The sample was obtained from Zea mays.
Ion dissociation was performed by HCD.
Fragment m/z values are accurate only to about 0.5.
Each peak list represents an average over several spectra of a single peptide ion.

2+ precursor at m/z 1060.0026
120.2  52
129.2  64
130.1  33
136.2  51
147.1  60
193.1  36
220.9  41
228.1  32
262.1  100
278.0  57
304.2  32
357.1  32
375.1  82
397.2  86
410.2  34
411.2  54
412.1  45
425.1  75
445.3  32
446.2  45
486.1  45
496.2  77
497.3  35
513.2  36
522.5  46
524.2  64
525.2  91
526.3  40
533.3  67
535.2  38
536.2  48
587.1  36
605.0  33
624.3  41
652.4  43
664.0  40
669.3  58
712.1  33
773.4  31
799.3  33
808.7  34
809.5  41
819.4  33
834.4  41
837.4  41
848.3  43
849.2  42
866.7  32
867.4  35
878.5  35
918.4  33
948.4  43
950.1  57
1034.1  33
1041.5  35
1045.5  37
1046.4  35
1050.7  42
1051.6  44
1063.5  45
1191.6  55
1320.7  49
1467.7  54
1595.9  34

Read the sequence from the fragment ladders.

The precursor at m/z 1060.0026, charge 2+, has a neutral mass of 2117.991 Da.

y series, C-terminal end first, starting from the mass of water plus a proton (19.018):
y1 147.1: +128.1 = K/Q
y2 262.1: +115.0 = D
y3 375.1: +113.0 = L/I
y4 446.2: +71.1 = A
y5 533.3: +87.1 = S
y ion 819.4: +286.1 = an unassigned stretch
y ion 948.4: +129.0 = E
y ion 1063.5: +115.1 = D
y ion 1191.6: +128.1 = K/Q
y ion 1320.7: +129.1 = E
y ion 1467.7: +147.0 = F
y ion 1595.9: +128.2 = K/Q
Last y -> MH+ (whole peptide): 523.1 = an unassigned stretch

Here is the b series, read from the N-terminus and starting from a proton (1.007):
b ion 278.0: +277.0 = a gap that may be N + Y (this step gives no order)
b ion 425.1: +147.1 = F
b ion 524.2: +99.1 = V
b ion 652.4: +128.2 = K/Q
b ion 799.3: +146.9 = F

These singly charged ions give only part of the sequence: <277.0>FV(K/Q)FE(K/Q)DE<286.1>SALD(K/Q). I and L are not distinguished.

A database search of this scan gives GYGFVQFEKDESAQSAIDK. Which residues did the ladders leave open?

Gap 277.0 -> GYG (277.106)
Gap 286.1 -> SAQ (286.128)
Calculated mass 2117.991 Da; observed 2117.991 Da.

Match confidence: very high
Interpreted peaks:
147.1: y1+
262.1: y2+
375.1: y3+
446.2: y4+
533.3: y5+
819.4: y8+
948.4: y9+
1063.5: y10+
1191.6: y11+
1320.7: y12+
1467.7: y13+
1595.9: y14+
950.1: y17++
278.0: b3+
425.1: b4+
524.2: b5+
652.4: b6+
799.3: b7+
193.1: a2+
120.2: imm(F)
136.2: imm(Y)